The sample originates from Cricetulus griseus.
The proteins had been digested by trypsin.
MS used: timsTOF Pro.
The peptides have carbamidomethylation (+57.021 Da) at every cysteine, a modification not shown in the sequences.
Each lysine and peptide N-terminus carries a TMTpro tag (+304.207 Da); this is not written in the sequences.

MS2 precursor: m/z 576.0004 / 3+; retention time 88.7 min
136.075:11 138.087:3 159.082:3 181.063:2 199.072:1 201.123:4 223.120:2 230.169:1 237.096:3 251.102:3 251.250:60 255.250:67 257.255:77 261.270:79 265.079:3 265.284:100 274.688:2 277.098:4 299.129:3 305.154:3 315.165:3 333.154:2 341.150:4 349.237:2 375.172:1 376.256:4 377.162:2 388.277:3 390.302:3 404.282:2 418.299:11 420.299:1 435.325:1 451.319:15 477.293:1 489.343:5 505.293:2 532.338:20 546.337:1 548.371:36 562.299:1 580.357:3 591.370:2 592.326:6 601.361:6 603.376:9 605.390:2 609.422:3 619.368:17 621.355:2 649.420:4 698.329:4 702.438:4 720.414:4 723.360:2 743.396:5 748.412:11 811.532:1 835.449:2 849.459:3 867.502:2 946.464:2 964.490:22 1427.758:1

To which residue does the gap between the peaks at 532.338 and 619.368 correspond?
Between the peaks lies a gap of 87.030, matching serine (S), for which the residue mass is 87.032.

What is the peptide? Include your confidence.
LNSETDITPK
Certainty: 99%
Other candidates: nothing close

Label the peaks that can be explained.
451.319  y1
548.371  y2
274.688  y2++
649.420  y3
418.299  b1
532.338  b2
619.368  b3
748.412  b4
849.459  b5
964.490  b6
601.361  b3-H2O
946.464  b6-H2O
390.302  a1
591.370  a3
720.414  a4

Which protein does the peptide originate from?
Myoferlin (Myof, A0A9J7JD84), residues 1238 to 1247; number of other genes with the same peptide: 2.

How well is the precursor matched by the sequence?
The calculated m/z equals 576.0008; accordingly, the error equals -0.7 ppm.

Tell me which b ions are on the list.
b1, b2, b3, b4, b5 and b6.

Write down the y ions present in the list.
y1, y2 and y3.